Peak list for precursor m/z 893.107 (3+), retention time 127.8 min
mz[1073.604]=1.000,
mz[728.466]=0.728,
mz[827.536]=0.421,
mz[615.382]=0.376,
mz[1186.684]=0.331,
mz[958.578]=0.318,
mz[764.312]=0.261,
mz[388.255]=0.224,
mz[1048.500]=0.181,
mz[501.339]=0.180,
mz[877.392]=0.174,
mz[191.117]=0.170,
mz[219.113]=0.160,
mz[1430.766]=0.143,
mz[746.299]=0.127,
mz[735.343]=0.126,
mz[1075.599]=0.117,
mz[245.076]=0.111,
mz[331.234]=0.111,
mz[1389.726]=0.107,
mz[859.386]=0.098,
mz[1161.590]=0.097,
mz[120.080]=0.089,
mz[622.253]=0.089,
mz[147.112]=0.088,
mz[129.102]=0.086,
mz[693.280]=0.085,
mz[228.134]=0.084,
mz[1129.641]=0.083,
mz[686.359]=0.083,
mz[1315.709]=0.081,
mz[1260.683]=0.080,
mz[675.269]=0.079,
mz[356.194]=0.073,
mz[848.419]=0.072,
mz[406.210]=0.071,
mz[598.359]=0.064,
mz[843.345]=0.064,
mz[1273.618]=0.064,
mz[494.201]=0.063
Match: AFETEDAIQNGADEIDMVINIGALK (confidence 99%)
Mods: none | Formula: C115H185N29O42S | Calculated monoisotopic mass: 2676.2953 Da | Intensity explained: 80% | Precursor neutral mass: 2676.299 Da
Labelled peaks: 147.112 -> y1+ | 331.234 -> y3+ | 388.255 -> y4+ | 501.339 -> y5+ | 615.382 -> y6+ | 728.466 -> y7+ | 827.536 -> y8+ | 958.578 -> y9+ | 1073.604 -> y10+ | 1186.684 -> y11+ | 1430.766 -> y13+ | 219.113 -> b2+ | 693.280 -> b6+ | 764.312 -> b7+ | 877.392 -> b8+ | 129.102 -> y1-H2O+ | 598.359 -> y6-NH3+ | 675.269 -> b6-H2O+ | 746.299 -> b7-H2O+ | 859.386 -> b8-H2O+ | 191.117 -> a2+ | 228.134 -> internal IN | 245.076 -> internal ED | 356.194 -> internal IQN | 120.080 -> immonium F

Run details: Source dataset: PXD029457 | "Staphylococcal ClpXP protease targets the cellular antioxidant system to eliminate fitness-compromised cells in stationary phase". The sample originates from Staphylococcus aureus. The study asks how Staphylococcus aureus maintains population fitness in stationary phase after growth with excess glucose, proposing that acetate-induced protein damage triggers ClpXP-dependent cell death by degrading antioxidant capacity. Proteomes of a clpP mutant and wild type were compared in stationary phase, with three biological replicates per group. 100 µg protein reduced (DTT), alkylated (iodoacetamide), trypsin digested, C18 cleaned; 500 ng on 50 cm PepMap C18 nanoLC, 155 min gradient; Orbitrap Fusion Lumos DDA, HCD, MS1 120k, MS2 30k. Proteins were proteolysed with trypsin. Measured on Orbitrap Fusion Lumos.